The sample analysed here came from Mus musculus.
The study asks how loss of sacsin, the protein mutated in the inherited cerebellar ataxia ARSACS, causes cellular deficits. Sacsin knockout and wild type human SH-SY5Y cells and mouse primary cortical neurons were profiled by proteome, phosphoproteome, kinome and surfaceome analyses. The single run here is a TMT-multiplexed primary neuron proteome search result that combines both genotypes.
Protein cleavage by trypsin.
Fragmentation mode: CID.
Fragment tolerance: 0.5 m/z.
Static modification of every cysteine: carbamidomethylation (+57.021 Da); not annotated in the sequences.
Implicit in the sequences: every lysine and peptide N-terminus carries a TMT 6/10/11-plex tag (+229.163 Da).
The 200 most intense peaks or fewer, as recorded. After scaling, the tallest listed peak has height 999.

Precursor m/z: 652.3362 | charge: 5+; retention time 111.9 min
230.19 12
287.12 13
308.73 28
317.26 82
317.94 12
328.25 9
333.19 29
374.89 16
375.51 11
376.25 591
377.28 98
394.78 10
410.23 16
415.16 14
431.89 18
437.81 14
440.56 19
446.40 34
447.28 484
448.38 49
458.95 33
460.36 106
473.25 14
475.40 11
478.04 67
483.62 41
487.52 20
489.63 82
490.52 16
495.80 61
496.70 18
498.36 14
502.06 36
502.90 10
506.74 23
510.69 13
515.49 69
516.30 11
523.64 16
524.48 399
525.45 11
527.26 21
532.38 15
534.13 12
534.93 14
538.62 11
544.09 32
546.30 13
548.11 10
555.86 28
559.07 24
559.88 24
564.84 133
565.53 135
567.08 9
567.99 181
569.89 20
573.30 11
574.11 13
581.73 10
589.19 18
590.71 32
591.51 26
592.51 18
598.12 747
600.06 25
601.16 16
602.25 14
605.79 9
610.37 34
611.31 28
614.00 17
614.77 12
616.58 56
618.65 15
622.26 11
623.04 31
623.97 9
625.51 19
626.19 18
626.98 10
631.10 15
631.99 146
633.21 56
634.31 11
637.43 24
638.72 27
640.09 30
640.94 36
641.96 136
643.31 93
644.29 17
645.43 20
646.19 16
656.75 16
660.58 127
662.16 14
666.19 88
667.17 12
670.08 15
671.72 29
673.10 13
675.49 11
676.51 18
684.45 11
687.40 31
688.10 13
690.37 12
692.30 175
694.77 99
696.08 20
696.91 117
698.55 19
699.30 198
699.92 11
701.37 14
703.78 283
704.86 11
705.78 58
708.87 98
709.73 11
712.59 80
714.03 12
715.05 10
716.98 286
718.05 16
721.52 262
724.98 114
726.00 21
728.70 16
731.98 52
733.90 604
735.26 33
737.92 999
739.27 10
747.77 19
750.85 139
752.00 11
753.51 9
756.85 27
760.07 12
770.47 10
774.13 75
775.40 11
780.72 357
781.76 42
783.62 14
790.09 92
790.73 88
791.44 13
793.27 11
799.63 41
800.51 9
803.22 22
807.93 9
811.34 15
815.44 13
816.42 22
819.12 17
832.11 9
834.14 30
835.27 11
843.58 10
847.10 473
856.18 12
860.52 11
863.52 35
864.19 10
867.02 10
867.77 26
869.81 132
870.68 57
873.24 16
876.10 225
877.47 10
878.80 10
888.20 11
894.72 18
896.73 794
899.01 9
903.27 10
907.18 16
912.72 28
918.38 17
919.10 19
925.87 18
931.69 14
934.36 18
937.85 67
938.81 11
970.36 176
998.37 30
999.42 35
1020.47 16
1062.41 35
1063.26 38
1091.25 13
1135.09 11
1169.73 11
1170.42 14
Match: SGPFGQIFRPDNFVFGQSGAGN[Deamidated]NWAK, low; SGPFGQIFRPDNFVFGQSGAGNN[Deamidated]WAK, low
Same sequence; the site is what is uncertain.
Measured neutral mass: 3256.645 Da
Annotation for the first candidate: 376.25: y1; 447.28: y2; 460.36: y6^2; 524.48: y8^2; 567.99: y9^2; 631.99: y10^2; 660.58: y11^2; 733.90: y12^2; 317.26: b1; 847.10: b13^2; 896.73: b14^2; 970.36: b15^2; 377.28: y1 iso1; 448.38: y2 iso1